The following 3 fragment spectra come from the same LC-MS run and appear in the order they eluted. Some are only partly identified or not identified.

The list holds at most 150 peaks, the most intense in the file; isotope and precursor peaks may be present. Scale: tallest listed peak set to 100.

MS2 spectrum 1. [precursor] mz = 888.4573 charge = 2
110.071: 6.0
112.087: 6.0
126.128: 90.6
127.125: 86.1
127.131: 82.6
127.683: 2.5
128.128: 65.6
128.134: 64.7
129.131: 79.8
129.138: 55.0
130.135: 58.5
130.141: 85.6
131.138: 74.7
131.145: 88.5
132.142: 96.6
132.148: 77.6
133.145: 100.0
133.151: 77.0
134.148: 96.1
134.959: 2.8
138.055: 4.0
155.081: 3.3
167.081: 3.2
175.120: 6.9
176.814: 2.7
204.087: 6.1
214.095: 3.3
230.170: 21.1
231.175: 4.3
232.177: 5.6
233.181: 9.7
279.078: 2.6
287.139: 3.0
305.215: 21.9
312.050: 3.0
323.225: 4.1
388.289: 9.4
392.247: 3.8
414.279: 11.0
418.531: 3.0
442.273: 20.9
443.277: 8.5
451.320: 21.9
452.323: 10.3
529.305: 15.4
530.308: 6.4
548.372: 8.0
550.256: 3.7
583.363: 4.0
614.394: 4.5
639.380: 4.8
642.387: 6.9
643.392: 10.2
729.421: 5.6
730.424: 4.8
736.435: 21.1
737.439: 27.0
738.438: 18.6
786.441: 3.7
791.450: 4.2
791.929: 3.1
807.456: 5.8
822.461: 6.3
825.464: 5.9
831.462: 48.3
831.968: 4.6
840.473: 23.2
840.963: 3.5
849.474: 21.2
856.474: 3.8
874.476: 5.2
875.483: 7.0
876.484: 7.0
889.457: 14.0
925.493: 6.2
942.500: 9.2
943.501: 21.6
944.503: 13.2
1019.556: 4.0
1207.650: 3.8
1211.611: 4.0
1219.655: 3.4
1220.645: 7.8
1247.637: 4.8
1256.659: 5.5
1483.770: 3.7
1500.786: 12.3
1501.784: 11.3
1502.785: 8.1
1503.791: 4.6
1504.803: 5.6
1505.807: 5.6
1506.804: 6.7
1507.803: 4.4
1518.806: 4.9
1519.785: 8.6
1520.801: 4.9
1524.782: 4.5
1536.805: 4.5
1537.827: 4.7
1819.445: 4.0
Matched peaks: imm H (110.071), tag reporter (126.128), tag reporter (127.125), tag reporter (127.131), tag reporter (128.128), tag reporter (128.134), tag reporter (129.131), tag reporter (129.138), tag reporter (130.135), tag reporter (130.141), tag reporter (131.138), tag reporter (131.145), tag reporter (132.142), tag reporter (132.148), tag reporter (133.145), tag reporter (133.151), tag reporter (134.148), cleaved tag (305.215), a1 (414.279), b1 (442.273), b1 M+1 (443.277), y1 (451.320), y1 M+1 (452.323), b2 (529.305), b2 M+1 (530.308), a3 (614.394), y3 (639.380), b3 (642.387), b4 (729.421), b4 M+1 (730.424), y4 (736.435), b5 (786.441), b7-H3PO4 (942.500)
Peptide: [TMTpro]-HSLSGSS[Phospho]PGMK[TMTpro]
Est. probability: 80%
Could also be: [TMTpro]-HSLSGS[Phospho]SPGMK[TMTpro] [20%]

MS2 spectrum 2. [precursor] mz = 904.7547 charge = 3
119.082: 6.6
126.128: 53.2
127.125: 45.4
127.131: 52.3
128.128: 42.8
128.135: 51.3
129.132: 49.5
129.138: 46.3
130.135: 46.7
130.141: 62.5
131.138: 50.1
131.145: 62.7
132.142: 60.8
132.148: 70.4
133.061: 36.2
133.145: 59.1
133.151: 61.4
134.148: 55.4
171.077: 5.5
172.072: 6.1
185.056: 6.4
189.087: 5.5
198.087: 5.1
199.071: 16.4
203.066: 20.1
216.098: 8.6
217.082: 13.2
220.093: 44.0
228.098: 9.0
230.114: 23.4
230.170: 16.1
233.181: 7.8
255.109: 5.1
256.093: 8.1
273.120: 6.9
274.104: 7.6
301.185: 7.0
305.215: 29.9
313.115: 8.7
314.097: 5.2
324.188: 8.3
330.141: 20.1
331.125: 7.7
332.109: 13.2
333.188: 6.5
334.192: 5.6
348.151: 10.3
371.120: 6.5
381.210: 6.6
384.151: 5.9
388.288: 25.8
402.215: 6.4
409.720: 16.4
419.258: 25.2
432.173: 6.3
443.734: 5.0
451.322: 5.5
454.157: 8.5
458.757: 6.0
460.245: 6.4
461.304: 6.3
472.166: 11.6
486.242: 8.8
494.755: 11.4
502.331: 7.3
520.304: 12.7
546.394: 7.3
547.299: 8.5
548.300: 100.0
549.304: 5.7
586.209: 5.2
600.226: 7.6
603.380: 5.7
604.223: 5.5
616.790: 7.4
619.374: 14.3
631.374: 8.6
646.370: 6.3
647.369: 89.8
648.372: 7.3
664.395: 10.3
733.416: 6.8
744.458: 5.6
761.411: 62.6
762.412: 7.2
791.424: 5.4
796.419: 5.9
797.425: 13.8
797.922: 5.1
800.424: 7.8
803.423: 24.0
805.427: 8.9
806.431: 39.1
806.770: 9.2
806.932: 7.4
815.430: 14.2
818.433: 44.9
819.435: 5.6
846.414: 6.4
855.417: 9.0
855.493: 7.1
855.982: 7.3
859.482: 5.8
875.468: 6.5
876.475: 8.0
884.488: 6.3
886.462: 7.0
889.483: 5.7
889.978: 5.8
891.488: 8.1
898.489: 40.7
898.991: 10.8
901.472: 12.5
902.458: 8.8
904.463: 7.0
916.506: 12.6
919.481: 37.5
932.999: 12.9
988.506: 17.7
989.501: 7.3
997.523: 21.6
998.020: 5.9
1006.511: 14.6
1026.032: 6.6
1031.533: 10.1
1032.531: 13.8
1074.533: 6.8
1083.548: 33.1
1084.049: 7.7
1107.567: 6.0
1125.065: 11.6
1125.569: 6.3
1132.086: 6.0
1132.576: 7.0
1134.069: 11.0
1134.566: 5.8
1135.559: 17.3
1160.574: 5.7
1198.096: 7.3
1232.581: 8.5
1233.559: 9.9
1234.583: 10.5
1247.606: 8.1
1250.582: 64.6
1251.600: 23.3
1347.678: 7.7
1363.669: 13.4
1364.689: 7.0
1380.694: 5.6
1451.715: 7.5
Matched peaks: tag reporter (126.128), tag reporter (127.125), tag reporter (127.131), tag reporter (128.128), tag reporter (128.135), tag reporter (129.132), tag reporter (129.138), tag reporter (130.135), tag reporter (130.141), tag reporter (131.138), tag reporter (131.145), tag reporter (132.142), tag reporter (132.148), tag reporter (133.145), tag reporter (133.151), tag reporter (134.148), int TS-H2O (171.077), int NG (172.072), int TS (189.087), int QS-H2O (198.087), int SE-H2O (199.071), y2-NH3 (203.066), int QS (216.098), int SE (217.082), y2 (220.093), int TQ (230.114), int NGT-H2O (255.109), int GDT-H2O (256.093), int NGT (273.120), int GDT (274.104), cleaved tag (305.215), int SED-H2O (314.097), y3-H2O (330.141), y3-NH3 (331.125), int SED (332.109), y3 (348.151), b1 (419.258), y4-NH3 (432.173), a2 (520.304), int IK[TMTpro] (546.394), b2 (548.300), b2 M+1 (549.304), y6-NH3 (604.223), a3 (619.374), b3 (647.369), b3 M+1 (648.372), a4 (733.416), b4 (761.411), b4 M+1 (762.412), b5-H2O (800.424), b5 (818.433), b5 M+1 (819.435), b11-H2O^2 (889.483), b11-H2O^2 M+1 (889.978), a6 (891.488), b11^2 (898.489), b11^2 M+1 (898.991), b6-H2O (901.472), b6-NH3 (902.458), b6 (919.481), b12-H3PO4^2 (932.999), b7-H2O (988.506), b7-H2O M+1 (989.501), b13-H3PO4^2 (997.523), b13-H3PO4^2 M+1 (998.020), b7 (1006.511), b14-H3PO4^2 (1026.032), b15-H3PO4^2 (1083.548), b15-H3PO4^2 M+1 (1084.049), a8 (1107.567), b16-H3PO4^2 (1134.069), b16-H3PO4^2 M+1 (1134.566), b8 (1135.559), b17-H3PO4^2 (1198.096), b9-H2O (1232.581), b9-NH3 (1233.559), b9 (1250.582), b10 (1363.669), y10-H3PO4 (1364.689)
Peptide: [TMTpro]-NEVNGTSEDIK[TMTpro]S[Phospho]EGDTQSN
Est. probability: 99%
Could also be: none

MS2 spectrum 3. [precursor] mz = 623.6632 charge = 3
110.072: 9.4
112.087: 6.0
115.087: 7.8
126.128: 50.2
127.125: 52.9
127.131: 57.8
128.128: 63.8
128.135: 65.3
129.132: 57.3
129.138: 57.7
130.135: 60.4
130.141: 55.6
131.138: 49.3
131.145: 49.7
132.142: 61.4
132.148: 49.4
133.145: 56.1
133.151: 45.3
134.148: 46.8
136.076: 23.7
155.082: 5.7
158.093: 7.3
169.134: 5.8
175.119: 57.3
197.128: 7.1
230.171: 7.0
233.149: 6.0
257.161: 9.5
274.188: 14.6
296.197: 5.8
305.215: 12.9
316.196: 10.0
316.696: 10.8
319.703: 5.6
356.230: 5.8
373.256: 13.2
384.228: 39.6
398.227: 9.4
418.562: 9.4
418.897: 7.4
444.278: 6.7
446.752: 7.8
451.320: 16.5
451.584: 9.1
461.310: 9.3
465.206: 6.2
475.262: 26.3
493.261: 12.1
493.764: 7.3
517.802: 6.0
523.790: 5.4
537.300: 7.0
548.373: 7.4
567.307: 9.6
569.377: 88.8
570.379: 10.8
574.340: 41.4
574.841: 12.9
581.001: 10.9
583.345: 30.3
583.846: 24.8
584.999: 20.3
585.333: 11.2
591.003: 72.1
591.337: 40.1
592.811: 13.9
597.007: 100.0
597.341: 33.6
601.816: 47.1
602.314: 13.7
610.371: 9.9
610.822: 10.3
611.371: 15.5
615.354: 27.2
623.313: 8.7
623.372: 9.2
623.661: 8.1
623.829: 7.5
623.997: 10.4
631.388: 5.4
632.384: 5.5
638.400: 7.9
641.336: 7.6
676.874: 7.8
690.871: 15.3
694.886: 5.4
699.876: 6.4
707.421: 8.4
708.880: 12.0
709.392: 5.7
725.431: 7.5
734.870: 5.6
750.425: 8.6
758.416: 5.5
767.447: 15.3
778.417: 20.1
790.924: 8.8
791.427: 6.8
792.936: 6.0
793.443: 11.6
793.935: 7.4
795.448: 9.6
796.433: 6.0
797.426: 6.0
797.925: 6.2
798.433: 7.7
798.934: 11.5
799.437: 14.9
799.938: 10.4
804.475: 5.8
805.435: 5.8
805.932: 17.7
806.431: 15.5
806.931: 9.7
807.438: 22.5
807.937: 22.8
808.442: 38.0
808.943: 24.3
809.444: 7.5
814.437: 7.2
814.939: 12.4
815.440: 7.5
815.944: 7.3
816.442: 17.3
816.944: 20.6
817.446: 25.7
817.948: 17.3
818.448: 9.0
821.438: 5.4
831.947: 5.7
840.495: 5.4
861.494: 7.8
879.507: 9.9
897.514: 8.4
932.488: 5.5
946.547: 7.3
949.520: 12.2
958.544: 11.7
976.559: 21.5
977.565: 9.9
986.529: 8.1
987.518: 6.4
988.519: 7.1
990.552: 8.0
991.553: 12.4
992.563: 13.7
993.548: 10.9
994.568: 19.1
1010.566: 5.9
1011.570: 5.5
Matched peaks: imm R-NH3 (112.087), tag reporter (126.128), tag reporter (127.125), tag reporter (127.131), tag reporter (128.128), tag reporter (128.135), tag reporter (129.132), tag reporter (129.138), tag reporter (130.135), tag reporter (130.141), tag reporter (131.138), tag reporter (131.145), tag reporter (132.142), tag reporter (132.148), tag reporter (133.145), tag reporter (133.151), tag reporter (134.148), imm Y (136.076), y1-NH3 (158.093), y1 (175.119), y2-NH3 (257.161), y2 (274.188), int PVV (296.197), cleaved tag (305.215), b3^2 (316.696), y6-H3PO4^2 (319.703), y3-NH3 (356.230), y3 (373.256), b4^2 (398.227), b5^2 (446.752), b1 (461.310), b6^2 (475.262), b7^2 (523.790), b8^2 (567.307), y5 (569.377), y5 M+1 (570.379), precursor-H3PO4^3 (591.003), precursor-H3PO4^3 M+1 (591.337), b9-H3PO4^2 (601.816), b9-H3PO4^2 M+1 (602.314), b3-NH3 (615.354), precursor^3 (623.661), precursor^3 M+1 (623.997), b3 (632.384), y6-H3PO4 (638.400), b11-H3PO4^2 (699.876), y7-H3PO4 (725.431), a4 (767.447), b4-NH3 (778.417), b4 (795.448), y9-H3PO4 (879.507), b6-NH3 (932.488), b6 (949.520), y10-H3PO4 (976.559), y10-H3PO4 M+1 (977.565)
Peptide: [TMTpro]-RGNYPGPSS[Phospho]PVVVR
Est. probability: 99%
Could also be: none

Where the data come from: The sample originates from Homo sapiens. Experimental condition: strain: HEC-50B; material: cells; time: 12 days culture; extract: phosphopeptides (Fe-NTA enrichment); mixed conditions: wild type and MAPK14 knockout, 2D monolayer and 3D spheroid; fraction: 3. The protease here was trypsin. Mass spectrometer: Orbitrap Exploris 480. Fragmentation method: HCD.